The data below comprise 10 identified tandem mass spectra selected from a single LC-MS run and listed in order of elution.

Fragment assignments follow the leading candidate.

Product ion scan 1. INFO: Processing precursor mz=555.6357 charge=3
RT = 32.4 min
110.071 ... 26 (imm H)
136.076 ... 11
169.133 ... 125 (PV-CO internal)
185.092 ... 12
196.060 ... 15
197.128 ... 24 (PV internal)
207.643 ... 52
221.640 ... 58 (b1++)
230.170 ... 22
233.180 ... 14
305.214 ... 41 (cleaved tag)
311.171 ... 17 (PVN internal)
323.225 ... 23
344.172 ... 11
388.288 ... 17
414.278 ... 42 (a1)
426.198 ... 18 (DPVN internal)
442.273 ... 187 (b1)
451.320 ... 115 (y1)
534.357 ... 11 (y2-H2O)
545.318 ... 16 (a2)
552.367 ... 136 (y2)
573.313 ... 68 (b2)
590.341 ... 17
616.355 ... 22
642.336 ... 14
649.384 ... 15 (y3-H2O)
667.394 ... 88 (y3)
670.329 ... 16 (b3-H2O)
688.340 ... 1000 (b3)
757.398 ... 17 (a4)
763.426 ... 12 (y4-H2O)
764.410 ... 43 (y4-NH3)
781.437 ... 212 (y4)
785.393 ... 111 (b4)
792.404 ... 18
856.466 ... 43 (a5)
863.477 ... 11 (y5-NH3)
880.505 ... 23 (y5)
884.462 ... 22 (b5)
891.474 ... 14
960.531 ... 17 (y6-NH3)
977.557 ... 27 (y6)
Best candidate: [+304.2071]-HMDPVNDTK[+304.2071]
Assignment confidence: 0.99
Alternatives: none
Matched intensity: 91%
Protein's organism: Rattus norvegicus

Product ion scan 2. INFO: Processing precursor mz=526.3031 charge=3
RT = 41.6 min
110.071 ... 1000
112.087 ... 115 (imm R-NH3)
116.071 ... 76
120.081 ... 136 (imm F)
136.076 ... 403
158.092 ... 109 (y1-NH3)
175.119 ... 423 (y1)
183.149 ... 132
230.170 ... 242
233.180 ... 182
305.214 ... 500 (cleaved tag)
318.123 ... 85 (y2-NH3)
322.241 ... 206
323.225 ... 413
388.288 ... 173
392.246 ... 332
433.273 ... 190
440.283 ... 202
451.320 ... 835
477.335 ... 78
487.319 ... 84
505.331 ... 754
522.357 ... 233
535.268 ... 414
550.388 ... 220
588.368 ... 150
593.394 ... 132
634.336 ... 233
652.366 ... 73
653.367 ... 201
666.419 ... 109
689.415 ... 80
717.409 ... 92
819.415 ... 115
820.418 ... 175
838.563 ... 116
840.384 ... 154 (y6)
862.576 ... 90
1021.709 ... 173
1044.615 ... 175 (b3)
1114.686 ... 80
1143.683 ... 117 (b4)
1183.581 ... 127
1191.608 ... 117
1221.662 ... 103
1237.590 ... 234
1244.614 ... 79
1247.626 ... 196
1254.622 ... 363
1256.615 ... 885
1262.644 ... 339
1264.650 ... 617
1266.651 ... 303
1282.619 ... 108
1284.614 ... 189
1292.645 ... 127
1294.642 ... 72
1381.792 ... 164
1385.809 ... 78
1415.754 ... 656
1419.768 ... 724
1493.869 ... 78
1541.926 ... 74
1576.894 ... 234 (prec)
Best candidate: [+304.2071]-K[+304.2071]FC[+57.0215]VVC[+57.0215]R
Assignment confidence: 0.90
Alternatives: none
Matched intensity: 13%
Protein's organism: Rattus norvegicus

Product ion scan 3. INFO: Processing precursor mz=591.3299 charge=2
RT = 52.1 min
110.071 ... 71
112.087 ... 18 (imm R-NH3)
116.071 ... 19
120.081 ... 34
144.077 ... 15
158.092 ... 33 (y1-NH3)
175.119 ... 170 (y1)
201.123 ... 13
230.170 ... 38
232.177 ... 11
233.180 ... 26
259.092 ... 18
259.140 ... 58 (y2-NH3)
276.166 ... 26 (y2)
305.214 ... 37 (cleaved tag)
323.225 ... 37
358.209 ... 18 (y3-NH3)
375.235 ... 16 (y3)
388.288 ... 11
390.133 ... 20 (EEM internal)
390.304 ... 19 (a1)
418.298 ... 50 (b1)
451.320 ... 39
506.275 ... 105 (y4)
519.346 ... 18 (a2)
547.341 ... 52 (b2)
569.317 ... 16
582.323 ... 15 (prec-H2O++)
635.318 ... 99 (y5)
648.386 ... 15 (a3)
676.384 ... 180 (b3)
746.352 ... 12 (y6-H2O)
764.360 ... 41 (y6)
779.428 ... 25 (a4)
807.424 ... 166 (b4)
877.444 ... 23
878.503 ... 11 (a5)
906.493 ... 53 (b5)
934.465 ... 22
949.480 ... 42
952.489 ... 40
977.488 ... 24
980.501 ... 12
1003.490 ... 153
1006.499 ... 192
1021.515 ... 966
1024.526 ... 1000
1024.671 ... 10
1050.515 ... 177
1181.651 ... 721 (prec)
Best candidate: [+304.2071]-LEEMVTR
Assignment confidence: 0.99
Alternatives: none
Matched intensity: 40%
Protein's organism: Rattus norvegicus

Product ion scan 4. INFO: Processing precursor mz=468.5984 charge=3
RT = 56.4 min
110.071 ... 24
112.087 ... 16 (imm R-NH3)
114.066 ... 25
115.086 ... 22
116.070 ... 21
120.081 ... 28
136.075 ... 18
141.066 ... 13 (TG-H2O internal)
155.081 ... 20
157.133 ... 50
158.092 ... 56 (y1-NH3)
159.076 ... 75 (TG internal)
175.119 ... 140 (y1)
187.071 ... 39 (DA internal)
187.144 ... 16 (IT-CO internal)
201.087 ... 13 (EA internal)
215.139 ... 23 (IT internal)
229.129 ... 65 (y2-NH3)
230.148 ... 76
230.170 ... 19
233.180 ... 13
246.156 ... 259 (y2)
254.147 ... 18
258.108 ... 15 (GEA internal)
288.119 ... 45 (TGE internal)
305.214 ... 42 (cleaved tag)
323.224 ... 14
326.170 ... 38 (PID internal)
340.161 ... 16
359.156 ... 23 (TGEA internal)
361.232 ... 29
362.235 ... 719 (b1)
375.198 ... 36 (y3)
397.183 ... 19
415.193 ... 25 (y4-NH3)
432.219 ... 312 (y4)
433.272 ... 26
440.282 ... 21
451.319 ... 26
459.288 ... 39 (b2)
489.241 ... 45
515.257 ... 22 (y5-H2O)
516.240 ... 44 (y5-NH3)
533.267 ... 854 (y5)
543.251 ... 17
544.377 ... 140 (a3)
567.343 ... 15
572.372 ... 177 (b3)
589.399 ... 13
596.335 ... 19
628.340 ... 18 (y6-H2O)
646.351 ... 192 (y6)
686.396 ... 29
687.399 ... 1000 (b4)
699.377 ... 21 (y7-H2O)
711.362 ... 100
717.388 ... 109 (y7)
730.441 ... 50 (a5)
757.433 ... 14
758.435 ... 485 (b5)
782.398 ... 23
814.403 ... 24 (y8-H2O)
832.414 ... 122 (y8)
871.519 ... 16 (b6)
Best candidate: [+304.2071]-GPIDAITGEAR
Assignment confidence: 0.99
Alternatives: none
Matched intensity: 87%

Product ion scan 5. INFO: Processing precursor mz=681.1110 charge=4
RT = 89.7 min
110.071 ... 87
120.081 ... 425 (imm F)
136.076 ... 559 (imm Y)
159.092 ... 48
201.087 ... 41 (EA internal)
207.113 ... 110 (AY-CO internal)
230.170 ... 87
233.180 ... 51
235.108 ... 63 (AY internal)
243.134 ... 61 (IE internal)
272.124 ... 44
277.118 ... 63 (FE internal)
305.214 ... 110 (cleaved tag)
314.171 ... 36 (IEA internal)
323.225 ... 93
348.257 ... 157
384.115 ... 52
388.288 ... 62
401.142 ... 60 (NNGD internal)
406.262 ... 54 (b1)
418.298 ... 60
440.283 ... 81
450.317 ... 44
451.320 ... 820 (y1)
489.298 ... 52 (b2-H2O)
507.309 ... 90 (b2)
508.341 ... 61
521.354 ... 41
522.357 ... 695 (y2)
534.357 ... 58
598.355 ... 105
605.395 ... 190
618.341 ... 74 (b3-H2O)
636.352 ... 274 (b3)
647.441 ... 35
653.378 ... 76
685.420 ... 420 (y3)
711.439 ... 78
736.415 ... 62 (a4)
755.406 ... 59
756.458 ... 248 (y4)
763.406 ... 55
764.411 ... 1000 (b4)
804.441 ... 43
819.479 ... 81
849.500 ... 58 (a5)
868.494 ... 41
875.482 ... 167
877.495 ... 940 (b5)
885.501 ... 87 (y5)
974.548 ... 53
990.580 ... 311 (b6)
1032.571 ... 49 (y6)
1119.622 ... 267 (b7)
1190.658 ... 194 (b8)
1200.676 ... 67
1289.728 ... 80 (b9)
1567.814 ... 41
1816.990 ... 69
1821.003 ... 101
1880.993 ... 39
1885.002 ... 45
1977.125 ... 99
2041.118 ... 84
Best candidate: [+304.2071]-TTEQLIEAVNNGDFEAYAK[+304.2071]
Assignment confidence: 0.99
Alternatives: none
Matched intensity: 74%
Protein's organism: Rattus norvegicus

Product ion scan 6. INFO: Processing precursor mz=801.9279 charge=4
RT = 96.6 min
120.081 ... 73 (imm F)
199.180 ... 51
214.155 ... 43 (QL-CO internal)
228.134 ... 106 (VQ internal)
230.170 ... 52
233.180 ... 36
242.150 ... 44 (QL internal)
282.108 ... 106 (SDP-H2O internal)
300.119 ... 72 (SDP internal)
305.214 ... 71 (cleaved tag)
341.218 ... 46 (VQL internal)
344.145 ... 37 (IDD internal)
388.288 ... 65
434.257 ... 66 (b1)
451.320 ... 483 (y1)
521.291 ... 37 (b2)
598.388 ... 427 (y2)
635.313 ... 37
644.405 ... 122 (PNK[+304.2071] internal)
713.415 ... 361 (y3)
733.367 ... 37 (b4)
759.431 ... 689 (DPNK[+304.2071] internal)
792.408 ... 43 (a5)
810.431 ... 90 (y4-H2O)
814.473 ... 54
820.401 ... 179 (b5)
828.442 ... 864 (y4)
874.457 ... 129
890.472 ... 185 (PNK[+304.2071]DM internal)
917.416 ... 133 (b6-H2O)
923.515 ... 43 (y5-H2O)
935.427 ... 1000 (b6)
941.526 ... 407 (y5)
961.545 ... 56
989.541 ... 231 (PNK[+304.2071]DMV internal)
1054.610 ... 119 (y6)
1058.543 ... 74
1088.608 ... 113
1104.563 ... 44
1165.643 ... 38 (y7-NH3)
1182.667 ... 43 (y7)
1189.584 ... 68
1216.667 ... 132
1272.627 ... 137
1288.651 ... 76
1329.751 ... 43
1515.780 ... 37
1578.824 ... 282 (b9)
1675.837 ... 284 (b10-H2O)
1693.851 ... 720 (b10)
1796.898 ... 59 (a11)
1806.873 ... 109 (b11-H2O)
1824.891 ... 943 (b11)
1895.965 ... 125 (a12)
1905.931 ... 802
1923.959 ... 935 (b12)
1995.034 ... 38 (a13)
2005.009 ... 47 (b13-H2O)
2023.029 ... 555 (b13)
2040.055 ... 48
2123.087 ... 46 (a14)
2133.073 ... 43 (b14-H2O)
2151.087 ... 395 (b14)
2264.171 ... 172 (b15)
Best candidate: [+304.2071]-ESDPSDPNK[+304.2071]DMVVQLIDDFK[+304.2071]
Assignment confidence: 0.99
Alternatives: none
Matched intensity: 84%

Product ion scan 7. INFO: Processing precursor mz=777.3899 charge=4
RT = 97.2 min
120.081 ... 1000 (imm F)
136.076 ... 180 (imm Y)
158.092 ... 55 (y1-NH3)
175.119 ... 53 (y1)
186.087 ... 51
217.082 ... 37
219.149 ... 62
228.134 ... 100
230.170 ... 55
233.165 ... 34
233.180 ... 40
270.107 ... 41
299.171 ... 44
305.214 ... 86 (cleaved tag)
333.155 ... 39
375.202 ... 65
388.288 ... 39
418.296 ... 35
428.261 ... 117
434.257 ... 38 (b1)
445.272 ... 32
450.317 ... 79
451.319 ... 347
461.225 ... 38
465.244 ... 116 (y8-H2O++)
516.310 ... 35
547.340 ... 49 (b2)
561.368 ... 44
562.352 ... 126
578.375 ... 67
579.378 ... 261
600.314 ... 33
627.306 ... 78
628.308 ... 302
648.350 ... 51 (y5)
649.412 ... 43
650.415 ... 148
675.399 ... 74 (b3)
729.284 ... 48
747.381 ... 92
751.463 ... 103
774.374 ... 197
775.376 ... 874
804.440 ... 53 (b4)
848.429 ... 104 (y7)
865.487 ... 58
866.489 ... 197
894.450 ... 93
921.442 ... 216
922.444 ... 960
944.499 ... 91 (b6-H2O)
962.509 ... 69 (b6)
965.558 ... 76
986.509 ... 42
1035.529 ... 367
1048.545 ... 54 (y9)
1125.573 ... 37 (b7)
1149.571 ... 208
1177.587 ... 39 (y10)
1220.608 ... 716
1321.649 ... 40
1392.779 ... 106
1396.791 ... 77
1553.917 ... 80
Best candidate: [+304.2071]-ELQEGTYIMSAGPTFETVAESC[+57.0215]LLR
Assignment confidence: 0.90
Alternatives: none
Matched intensity: 24%
Protein's organism: Rattus norvegicus

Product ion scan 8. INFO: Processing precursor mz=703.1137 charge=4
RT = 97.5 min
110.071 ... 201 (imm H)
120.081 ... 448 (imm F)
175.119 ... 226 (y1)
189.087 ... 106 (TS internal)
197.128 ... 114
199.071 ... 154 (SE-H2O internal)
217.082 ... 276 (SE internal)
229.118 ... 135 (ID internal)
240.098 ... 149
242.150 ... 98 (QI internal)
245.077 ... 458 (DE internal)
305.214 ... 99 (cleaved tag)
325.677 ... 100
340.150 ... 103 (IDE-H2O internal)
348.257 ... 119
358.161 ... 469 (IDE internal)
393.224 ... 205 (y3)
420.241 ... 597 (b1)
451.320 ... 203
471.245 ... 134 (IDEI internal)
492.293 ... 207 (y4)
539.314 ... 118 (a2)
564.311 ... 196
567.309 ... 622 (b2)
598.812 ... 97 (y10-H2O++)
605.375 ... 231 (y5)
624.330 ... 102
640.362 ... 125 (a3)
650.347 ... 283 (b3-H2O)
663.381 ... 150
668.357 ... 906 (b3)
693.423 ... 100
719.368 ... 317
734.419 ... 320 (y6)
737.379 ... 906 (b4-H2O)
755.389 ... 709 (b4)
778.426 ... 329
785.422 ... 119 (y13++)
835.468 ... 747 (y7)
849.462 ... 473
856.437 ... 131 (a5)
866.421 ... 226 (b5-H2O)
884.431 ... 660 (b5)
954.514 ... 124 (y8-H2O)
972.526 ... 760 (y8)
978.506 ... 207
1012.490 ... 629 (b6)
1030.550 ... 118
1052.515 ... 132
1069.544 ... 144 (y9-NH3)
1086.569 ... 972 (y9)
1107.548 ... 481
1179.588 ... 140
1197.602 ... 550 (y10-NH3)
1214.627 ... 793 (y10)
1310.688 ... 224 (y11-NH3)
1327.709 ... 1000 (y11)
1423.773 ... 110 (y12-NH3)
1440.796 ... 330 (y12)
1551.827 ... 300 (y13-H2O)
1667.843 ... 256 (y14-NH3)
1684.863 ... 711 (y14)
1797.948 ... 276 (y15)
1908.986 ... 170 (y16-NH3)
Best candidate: [+304.2071]-DFTSEQIDEILQNHTEIVFAR
Assignment confidence: 0.99
Alternatives: none
Matched intensity: 84%
Protein's organism: Rattus norvegicus

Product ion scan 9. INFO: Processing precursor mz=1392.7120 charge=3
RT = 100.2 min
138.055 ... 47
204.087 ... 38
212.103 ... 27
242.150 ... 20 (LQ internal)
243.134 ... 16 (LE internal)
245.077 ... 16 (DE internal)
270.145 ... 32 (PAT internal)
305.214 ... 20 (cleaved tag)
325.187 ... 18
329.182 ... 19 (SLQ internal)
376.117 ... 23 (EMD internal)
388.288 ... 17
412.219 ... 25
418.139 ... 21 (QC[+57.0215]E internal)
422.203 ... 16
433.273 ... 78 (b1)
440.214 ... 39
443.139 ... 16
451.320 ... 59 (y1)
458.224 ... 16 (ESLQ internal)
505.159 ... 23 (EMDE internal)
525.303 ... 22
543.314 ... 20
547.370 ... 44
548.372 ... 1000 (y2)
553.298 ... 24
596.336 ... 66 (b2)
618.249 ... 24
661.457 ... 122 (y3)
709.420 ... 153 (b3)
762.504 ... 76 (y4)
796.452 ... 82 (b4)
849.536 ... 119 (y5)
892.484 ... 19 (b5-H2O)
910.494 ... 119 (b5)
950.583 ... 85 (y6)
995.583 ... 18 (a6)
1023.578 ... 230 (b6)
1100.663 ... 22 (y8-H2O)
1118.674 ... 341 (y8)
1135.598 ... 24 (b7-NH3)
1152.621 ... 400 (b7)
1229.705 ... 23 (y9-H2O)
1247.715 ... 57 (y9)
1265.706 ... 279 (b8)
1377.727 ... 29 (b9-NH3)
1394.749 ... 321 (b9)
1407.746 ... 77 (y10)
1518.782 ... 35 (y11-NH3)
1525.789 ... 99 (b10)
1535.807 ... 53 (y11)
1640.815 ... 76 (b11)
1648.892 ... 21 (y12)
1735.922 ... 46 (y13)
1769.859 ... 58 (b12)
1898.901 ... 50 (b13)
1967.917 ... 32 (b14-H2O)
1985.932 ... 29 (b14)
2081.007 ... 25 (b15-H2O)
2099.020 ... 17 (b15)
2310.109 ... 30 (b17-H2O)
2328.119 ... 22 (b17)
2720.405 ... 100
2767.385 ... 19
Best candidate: [+304.2071]-QYLSNLELEMDEESLQTLSLQC[+57.0215]EPATSTLPK[+304.2071]
Assignment confidence: 0.99
Alternatives: none
Matched intensity: 90%
Protein's organism: Rattus norvegicus

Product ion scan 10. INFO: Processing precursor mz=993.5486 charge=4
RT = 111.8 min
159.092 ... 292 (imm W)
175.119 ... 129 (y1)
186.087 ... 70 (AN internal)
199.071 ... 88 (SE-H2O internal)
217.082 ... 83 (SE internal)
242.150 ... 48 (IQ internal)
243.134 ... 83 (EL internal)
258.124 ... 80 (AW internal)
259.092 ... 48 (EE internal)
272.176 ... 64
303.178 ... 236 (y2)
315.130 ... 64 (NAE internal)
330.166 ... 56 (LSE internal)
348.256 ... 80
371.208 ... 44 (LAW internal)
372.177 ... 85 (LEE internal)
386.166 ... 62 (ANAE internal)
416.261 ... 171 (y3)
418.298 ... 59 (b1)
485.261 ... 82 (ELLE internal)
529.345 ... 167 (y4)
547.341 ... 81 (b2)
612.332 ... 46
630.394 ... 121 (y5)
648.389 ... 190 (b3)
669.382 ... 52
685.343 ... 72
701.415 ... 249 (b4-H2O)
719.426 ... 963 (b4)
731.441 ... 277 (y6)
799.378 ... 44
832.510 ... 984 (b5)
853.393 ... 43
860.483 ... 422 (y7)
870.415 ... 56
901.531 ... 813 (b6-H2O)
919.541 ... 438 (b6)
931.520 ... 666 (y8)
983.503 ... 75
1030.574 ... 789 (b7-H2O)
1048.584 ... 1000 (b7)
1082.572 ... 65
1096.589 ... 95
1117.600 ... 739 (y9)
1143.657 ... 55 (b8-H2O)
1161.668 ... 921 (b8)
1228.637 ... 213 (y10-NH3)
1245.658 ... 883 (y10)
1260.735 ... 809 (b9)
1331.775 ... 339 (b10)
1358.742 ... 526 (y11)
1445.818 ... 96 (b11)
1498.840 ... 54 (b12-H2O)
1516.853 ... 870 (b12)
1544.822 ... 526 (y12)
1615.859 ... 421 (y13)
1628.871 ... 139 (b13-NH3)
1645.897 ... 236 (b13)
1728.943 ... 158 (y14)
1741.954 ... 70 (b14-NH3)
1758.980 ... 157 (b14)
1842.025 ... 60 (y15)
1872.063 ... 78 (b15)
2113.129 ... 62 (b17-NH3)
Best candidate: [+304.2071]-LETALSELVANAELLEELLAWIQWAETTLIQR
Assignment confidence: 0.99
Alternatives: none
Matched intensity: 96%
Protein's organism: Rattus norvegicus

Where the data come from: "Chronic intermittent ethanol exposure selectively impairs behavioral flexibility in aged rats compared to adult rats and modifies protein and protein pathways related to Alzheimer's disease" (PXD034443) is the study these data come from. Species of origin: Rattus norvegicus. The sample: material: hippocampus; time: aged (70 weeks old at start); tmt mix: ethanol gavage and water gavage rats; fraction: 21. The proteins underwent trypsin digestion. Data were collected on Q Exactive HF.